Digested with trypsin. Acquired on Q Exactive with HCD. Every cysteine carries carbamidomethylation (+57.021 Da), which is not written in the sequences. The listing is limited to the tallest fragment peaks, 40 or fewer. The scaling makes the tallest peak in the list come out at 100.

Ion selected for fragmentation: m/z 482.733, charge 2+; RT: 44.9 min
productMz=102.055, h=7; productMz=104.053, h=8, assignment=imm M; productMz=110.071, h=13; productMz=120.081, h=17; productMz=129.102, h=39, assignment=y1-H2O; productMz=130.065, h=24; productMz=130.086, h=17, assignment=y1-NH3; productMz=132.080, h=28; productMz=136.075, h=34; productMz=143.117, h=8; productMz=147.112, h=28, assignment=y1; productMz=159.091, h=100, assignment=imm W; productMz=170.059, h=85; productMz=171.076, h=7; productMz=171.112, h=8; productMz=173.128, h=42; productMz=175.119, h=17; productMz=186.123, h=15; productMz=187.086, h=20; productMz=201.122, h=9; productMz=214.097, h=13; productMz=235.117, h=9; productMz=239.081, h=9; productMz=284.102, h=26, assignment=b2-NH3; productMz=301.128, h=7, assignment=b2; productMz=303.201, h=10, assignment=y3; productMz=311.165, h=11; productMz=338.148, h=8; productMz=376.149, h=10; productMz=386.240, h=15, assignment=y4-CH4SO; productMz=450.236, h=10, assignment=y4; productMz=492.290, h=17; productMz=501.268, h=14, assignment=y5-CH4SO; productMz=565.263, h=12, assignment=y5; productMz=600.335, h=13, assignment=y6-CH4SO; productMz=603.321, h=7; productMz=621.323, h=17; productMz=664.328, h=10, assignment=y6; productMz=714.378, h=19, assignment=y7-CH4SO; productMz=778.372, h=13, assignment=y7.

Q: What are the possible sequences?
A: WNVDM[Oxidation]GVK, 0.99

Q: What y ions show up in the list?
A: y1, y3, y4, y5, y6 and y7.